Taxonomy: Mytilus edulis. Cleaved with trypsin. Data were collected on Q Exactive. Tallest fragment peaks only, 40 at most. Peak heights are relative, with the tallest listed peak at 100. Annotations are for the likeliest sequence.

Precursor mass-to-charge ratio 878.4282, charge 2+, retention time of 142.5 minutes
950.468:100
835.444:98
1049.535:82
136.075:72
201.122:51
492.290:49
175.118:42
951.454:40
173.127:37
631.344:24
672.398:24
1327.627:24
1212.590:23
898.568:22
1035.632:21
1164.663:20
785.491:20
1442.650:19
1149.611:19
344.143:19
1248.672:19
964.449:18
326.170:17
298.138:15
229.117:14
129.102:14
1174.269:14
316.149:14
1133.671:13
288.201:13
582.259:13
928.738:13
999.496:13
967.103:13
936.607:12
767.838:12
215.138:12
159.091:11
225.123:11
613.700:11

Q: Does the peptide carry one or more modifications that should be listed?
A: No.

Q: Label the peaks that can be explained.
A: 175.118 y(1) +R, 288.201 y(2) +I, 631.344 y(6), 835.444 y(8) +GF, 950.468 y(9) +D, 1049.535 y(10) +V, 1212.590 y(11) +Y, 1327.627 y(12) +D, 1442.650 y(13) +D, 201.122 b(2) +SL, 173.127 a(2), 229.117 int LD, 344.143 int LDD, 136.075 imm(Y)

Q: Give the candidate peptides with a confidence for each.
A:
- SLLDDYVDGFSANAIR, 99%